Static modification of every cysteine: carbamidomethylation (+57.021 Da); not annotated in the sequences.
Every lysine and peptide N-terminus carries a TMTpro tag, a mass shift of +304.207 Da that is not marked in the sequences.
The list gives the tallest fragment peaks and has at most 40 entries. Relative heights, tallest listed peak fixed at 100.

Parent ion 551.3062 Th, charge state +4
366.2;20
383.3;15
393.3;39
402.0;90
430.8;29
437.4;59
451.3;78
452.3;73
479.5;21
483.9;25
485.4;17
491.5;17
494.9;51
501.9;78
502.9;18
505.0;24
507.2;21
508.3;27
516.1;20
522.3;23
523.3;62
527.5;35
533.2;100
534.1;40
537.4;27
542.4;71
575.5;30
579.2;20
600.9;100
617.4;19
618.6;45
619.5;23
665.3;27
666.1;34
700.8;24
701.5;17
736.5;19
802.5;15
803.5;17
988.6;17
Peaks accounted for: y_1 = 451.3, y_2 = 579.2, y_3^2 = 383.3, y_5^2 = 483.9, y_6^2 = 527.5, y_7^2 = 600.9, y_8^2 = 665.3, y_9^2 = 700.8, y_10^2 = 736.5, b_5 = 802.5, b_7^2 = 501.9, b_8^2 = 575.5, b_12-H2O^2 = 803.5, b_3 or b_9^2 = 618.6
Leading candidate: LEALAAEFSSNWQK
Estimated probability: 99%
Formula: C88[13C]14H158N20[15N]4O29
Monoisotopic mass: 2201.1978 Da
Mass error: -0.9 ppm
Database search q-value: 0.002
Protein match: SUN domain-containing protein 2 (SUN2, Q9UH99)
Measured neutral mass: 2201.196 Da
Order not fixed by the main ion series: L1-L4, S10-N11

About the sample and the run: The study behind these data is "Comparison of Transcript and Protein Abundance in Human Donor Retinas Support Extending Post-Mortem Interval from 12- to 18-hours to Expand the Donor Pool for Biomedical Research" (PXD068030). Organism: Homo sapiens. Recorded for this sample: material: retina (macular punch inferior to fovea); mixed in multiplex: post-mortem interval 12 h and 18 h, 7 donors; fraction: high pH fraction 33% acetonitrile. Peptides were produced with trypsin as the protease. Fragment spectra were generated by CID and measured on Orbitrap Eclipse. Fragment masses are of low resolution, good to about 0.5 m/z.